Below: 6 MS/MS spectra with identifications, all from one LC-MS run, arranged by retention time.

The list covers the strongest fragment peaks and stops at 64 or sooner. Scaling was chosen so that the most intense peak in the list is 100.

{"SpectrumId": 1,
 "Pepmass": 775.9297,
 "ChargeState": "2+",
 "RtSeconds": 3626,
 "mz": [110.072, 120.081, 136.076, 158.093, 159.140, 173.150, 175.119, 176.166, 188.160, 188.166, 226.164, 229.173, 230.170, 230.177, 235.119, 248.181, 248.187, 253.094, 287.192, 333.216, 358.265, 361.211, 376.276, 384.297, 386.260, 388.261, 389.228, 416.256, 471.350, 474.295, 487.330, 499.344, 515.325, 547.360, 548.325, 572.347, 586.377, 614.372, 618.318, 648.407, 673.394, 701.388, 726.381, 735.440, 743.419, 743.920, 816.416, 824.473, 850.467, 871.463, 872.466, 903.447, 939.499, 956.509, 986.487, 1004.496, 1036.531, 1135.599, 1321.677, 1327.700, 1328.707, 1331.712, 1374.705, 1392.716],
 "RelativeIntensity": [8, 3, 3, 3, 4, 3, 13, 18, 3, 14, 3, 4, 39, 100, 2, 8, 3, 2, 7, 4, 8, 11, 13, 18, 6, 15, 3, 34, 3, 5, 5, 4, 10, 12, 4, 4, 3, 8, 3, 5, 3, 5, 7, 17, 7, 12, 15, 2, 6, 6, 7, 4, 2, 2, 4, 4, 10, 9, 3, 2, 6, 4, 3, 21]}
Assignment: (+229.16)-MLHDYIGDK(+229.16) selected as M+1 - 85%
Explained intensity: 18%
Peak assignments:
110.072,immonium H
136.076,immonium Y
230.170,whole tag
333.216,a1
358.265,y1-H2O
361.211,b1
376.276,y1
474.295,b2
548.325,y3
726.381,b4
824.473,y5
939.499,y6

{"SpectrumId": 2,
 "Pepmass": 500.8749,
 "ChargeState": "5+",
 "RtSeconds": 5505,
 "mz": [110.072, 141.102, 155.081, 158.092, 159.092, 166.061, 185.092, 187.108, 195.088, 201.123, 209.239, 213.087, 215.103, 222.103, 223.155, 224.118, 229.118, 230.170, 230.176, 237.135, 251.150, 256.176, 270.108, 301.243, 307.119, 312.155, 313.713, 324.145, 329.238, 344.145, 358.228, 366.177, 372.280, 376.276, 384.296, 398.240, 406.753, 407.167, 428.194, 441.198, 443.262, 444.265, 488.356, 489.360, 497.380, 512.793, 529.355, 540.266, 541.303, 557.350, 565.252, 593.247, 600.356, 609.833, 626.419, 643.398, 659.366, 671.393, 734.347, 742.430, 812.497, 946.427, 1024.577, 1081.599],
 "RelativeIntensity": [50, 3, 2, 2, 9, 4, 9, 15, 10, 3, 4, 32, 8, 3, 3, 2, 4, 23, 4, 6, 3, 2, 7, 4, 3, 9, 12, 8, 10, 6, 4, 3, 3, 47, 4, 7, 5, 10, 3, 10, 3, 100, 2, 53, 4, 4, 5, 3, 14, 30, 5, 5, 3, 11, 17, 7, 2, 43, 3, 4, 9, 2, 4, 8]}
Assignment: (+229.16)-VDINAPDVEVHGPDWHLK(+229.16) selected as M+1 - 99%
Explained intensity: 90%; Source protein: Neuroblast differentiation-associated protein AHNAK (AHNAK, Q09666)
Peak assignments:
110.072,immonium H
155.081,int. GP
159.092,immonium W
185.092,int. PD-CO
187.108,int. DV-CO
195.088,int. HG
201.123,int. DI-CO
213.087,int. PD
215.103,int. DV
223.155,int. HL-CO
229.118,int. DI
230.170,whole tag
237.135,int. VH
251.150,int. HL
270.108,int. GPD
301.243,a1
312.155,int. PDV
313.713,y3²⁺
324.145,int. WH
329.238,b1
344.145,int. DVE
366.177,int. EVH
376.276,y1
398.240,y4-NH3²⁺
406.753,y4²⁺
407.167,int. HGPD
441.198,int. PDVE
444.265,b2
489.360,y2
512.793,y6²⁺
529.355,a3
540.266,int. PDVEV
541.303,y7²⁺
557.350,b3
609.833,y8²⁺
626.419,y3
643.398,a4
659.366,y9²⁺
671.393,b4
742.430,b5
812.497,y4
1024.577,y6
1081.599,y7

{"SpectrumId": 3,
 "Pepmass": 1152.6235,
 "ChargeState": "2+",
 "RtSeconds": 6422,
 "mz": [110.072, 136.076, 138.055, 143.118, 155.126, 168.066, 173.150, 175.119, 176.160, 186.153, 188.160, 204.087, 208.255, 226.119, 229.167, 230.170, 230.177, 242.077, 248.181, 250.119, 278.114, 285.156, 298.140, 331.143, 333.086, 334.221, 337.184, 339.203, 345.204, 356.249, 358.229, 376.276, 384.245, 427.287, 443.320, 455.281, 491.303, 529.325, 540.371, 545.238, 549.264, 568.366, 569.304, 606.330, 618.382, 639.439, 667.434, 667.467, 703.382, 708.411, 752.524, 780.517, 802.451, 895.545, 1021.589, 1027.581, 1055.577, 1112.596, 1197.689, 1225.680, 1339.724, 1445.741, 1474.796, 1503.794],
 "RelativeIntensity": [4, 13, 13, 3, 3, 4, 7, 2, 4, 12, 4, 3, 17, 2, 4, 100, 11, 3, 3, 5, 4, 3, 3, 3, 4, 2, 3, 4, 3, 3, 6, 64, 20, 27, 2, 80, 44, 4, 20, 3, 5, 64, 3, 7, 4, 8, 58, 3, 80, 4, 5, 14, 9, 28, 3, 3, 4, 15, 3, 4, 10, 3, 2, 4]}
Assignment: (+229.16)-PGAIVIDC(+57.02)GINYVPDDK(+229.16) - 99%
Precursor mass error: +3.8 ppm; Explained intensity: 81%; Source protein: C-1-tetrahydrofolate synthase, cytoplasmic (MTHFD1, P11586)
Peak assignments:
136.076,immonium Y
230.170,whole tag
250.119,int. NY-CO
278.114,int. NY
285.156,int. GIN
331.143,int. C(+57.02)GI
333.086,int. DC(+57.02)G
356.249,a2
376.276,y1
384.245,b2
427.287,a3
455.281,b3
491.303,y2
540.371,a4
568.366,b4
606.330,y3
639.439,a5
667.434,b5
703.382,y4
752.524,a6
780.517,b6
802.451,y5
895.545,b7
1027.581,a8
1055.577,b8
1112.596,b9
1197.689,a10
1225.680,b10
1339.724,b11

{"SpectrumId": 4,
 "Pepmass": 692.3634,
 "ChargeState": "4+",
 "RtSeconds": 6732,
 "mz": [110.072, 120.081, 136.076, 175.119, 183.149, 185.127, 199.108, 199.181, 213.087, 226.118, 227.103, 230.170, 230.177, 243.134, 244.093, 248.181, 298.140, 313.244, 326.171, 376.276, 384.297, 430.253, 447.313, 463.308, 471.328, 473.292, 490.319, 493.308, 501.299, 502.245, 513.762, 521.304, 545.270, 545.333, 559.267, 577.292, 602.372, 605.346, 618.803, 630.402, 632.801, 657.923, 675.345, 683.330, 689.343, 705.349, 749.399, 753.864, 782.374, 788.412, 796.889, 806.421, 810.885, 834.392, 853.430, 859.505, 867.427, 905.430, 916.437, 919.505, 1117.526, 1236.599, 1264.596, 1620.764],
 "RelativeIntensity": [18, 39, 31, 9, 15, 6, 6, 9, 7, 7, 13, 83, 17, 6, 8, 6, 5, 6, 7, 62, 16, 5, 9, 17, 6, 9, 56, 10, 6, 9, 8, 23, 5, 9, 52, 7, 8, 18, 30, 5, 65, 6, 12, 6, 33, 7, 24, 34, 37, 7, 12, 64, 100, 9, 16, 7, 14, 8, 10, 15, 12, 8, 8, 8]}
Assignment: (+229.16)-RDENVC(+57.02)NFLEGGLLIGGSDNK(+229.16) selected as M+1 - 99%
Explained intensity: 66%; Source protein: AP-3 complex subunit sigma-1 (AP3S1, Q92572)
Peak assignments:
120.081,immonium F
230.170,whole tag
243.134,int. LE
244.093,int. EN
376.276,y1
473.292,y2-NH3
490.319,y2
501.299,b2
502.245,b6²⁺
559.267,b7²⁺
605.346,y3
632.801,b8²⁺
675.345,y4-NH3
689.343,b9²⁺
749.399,y5
753.864,b10²⁺
782.374,b11²⁺
788.412,y6-H2O
806.421,y6
810.885,b12²⁺
867.427,b13²⁺
919.505,y7
1117.526,b7
1236.599,a8
1264.596,b8
1620.764,b12

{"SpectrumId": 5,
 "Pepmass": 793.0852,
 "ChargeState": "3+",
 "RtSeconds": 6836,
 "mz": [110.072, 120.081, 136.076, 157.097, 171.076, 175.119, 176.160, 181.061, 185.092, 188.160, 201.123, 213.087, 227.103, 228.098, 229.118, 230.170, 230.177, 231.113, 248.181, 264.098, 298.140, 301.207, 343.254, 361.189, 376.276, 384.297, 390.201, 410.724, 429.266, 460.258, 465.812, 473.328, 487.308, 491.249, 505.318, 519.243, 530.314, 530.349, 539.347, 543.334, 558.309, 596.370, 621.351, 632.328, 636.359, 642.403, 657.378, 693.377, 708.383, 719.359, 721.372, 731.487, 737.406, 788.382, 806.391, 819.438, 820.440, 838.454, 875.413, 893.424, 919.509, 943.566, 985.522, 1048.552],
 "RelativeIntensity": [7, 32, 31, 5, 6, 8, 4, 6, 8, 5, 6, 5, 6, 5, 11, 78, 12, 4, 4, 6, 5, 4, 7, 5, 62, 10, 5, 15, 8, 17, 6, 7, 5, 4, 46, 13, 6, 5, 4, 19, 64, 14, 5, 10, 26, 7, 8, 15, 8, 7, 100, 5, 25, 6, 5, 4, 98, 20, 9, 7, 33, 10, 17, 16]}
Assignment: (+229.16)-AGAEYVVESTGVFTTMEK(+229.16) - 99%
Precursor mass error: +2.1 ppm; Explained intensity: 71%; Source protein: Glyceraldehyde-3-phosphate dehydrogenase (GAPDH, P04406)
Peak assignments:
120.081,immonium F
136.076,immonium Y
157.097,int. GV
201.123,int. VE-CO
229.118,int. VE
230.170,whole tag
301.207,b1
376.276,y1
410.724,y5-H2O²⁺
429.266,b3
487.308,y2-H2O
491.249,int. EYVV
505.318,y2
530.314,a4
558.309,b4
636.359,y3
693.377,a5
721.372,b5
737.406,y4
820.440,b6
838.454,y5
919.509,b7
985.522,y6
1048.552,b8

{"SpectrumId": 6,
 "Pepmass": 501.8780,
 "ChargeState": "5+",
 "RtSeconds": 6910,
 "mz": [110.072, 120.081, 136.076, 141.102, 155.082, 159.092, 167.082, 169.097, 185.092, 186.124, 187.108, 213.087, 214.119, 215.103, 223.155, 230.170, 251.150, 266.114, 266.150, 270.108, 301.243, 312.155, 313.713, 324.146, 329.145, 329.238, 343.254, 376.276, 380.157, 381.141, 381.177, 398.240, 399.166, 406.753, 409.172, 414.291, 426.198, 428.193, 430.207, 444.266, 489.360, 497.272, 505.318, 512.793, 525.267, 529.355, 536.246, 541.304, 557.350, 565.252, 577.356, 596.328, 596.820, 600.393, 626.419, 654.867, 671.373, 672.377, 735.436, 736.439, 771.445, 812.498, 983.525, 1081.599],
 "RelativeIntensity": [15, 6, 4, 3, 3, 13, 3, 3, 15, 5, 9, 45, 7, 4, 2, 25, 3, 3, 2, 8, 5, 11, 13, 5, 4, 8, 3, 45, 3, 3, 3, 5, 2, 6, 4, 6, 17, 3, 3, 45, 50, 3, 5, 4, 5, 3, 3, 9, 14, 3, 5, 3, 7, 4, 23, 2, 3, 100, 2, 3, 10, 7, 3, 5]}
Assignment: (+229.16)-VDIDVPDVNVQGPDWHLK(+229.16) selected as M+1 - 85%; alternatively (+229.16)-VDIDVPDVDVQGPDWHLK(+229.16) - 10%
Different peptides fit this precursor.
Explained intensity: 87%; Source protein: Neuroblast differentiation-associated protein AHNAK (AHNAK, Q09666)
Peak assignments (first sequence):
110.072,immonium H
155.082,int. GP
159.092,immonium W
185.092,int. PD-CO
186.124,int. VN-CO
187.108,int. DV-CO
213.087,int. PD
214.119,int. VN
215.103,int. DV
223.155,int. HL-CO
230.170,whole tag
251.150,int. HL
270.108,int. GPD
301.243,a1
312.155,int. DVP
313.713,y3²⁺
324.146,int. WH
329.145,int. DVN
329.238,b1
376.276,y1
398.240,y4-NH3²⁺
399.166,int. PDW
406.753,y4²⁺
426.198,int. PDVN
444.266,b2
489.360,y2
512.793,y6²⁺
525.267,int. PDVNV
529.355,a3
541.304,y7²⁺
557.350,b3
596.328,y8-H2O²⁺
596.820,y8-NH3²⁺
626.419,y3
654.867,y9²⁺
672.377,b4
771.445,b5
812.498,y4
983.525,b7
1081.599,y7

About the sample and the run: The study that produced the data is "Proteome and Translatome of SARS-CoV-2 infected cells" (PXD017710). Species of origin: Homo sapiens. The sample: run type: fraction series; material: cells; fraction: 4. For digestion, trypsin was used. The instrument was Q Exactive HF, and the fragmentation method was HCD.